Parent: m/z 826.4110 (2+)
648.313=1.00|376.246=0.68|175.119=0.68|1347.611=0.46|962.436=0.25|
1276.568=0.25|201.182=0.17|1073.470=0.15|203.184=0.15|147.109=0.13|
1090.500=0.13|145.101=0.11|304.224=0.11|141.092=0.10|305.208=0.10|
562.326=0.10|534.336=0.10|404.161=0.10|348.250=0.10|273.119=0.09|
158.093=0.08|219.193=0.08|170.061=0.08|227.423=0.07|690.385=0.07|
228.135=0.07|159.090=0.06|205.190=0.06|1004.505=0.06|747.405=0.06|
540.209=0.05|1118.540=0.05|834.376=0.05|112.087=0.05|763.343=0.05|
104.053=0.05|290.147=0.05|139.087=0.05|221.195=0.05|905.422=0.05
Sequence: [+304.2054]-AWQGAADGGLMDR
Confidence: confident
Chemical formula: C63[13C]7H110N21[15N]O22S | Theoretical neutral mass: 1650.8091 Da | Cleavages seen: 10 of 12 | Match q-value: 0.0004 | From protein: Scaffold attachment factor B (SAFB, A0A452DUI5) | Protein positions: 834-846 | Measured neutral mass: 1650.807 Da | Order not fixed by the main ion series: L10-M11
Interpreted peaks: 104.05 -> immonium M; 112.09 -> immonium R-NH3; 158.09 -> y1-NH3+; 159.09 -> immonium W; 175.12 -> y1+; 228.14 -> internal-GGL; 273.12 -> y2-NH3+; 290.15 -> y2+; 348.25 -> a1+; 376.25 -> b1+; 404.16 -> y3-NH3+; 534.34 -> a2+; 562.33 -> b2+; 648.31 -> y6+; 690.39 -> b3+; 747.41 -> b4+; 763.34 -> y7+; 834.38 -> y8+; 905.42 -> y9+; 962.44 -> y10+; 1004.51 -> b7+; 1073.47 -> y11-NH3+; 1090.50 -> y11+; 1118.54 -> b9+; 1276.57 -> y12+

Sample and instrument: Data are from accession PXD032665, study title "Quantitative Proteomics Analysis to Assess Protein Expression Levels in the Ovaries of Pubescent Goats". The sample is from Capra hircus. Sample details: strain: Anhui white goat; material: ovary; itraq mix: prepubertal and pubertal ovaries. Enzymatic digestion was performed using trypsin. Measurements were performed with Q Exactive HF as the instrument.